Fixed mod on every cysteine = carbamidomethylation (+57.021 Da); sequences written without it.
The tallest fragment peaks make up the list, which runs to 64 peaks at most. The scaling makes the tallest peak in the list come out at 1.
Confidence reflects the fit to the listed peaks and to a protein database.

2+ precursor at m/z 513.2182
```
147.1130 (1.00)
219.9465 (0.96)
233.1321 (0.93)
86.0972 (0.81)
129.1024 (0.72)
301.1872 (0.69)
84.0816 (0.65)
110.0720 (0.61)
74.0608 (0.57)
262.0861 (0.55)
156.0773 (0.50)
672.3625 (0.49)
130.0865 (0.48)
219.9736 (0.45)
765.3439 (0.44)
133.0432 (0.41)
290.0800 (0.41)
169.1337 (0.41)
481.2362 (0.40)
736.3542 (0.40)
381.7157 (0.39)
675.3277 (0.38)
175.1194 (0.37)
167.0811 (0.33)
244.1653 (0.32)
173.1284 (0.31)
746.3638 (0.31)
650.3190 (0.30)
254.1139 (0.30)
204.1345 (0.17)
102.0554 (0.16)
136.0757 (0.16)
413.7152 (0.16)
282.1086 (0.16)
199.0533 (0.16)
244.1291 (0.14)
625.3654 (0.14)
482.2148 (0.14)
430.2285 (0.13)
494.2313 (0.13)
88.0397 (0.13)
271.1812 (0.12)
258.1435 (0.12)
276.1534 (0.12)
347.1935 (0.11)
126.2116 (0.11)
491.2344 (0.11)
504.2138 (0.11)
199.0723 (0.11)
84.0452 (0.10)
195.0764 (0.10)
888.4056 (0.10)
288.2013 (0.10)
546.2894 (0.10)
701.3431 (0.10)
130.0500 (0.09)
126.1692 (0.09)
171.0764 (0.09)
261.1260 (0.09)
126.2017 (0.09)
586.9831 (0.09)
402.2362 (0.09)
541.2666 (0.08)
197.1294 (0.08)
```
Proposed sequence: CELEM[+15.9949]AEK
Conf.: 99%
Other contenders: none close
Modified residues: oxidation on M5
Monoisotopic mass: 1024.4205 Da
Precursor mass error: +1.3 ppm
Share of listed intensity explained: 34%
Cleavages seen: 5 of 7
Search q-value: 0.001
Source protein: Tripeptidyl-peptidase 2 (TppII, Q9V6K1)
Protein positions: 1208-1215
Protein's organism: Drosophila melanogaster
Measured neutral mass: 1024.422 Da
Residues the ladder does not order: C1-E2, L3-E4
Labelled peaks:
- Imm-E-H2O, 84.0452
- Imm-K-NH3, 84.0816
- Imm-L/I, 86.0972
- Imm-E, 102.0554
- y1-H2O+, 129.1024
- y1-NH3+, 130.0865
- a1+, 133.0432
- y1+, 147.1130
- y2-H2O+, 258.1435
- a2+, 262.0861
- y2+, 276.1534
- b2+, 290.0800
- y3+, 347.1935
- y4-CH4SO+, 430.2285
- y4+, 494.2313
- p-H2O++, 504.2138
- y6+, 736.3542
Apparently also in the isolation window: M[+15.9949]LDTM[+15.9949]TPGK, 2+, precursor 513.24. Ions: y2+ 204.1345, b2+ 261.1260, y3+ 301.1872, y4+ 402.2362, y6+ 650.3190, y7+ 765.3439

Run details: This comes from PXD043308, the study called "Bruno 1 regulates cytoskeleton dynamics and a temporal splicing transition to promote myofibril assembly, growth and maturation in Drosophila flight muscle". Organism of origin: Drosophila melanogaster. Recorded for this sample: material: flight muscle. Cleaved with trypsin. Spectra were recorded on Q Exactive HF using HCD fragmentation.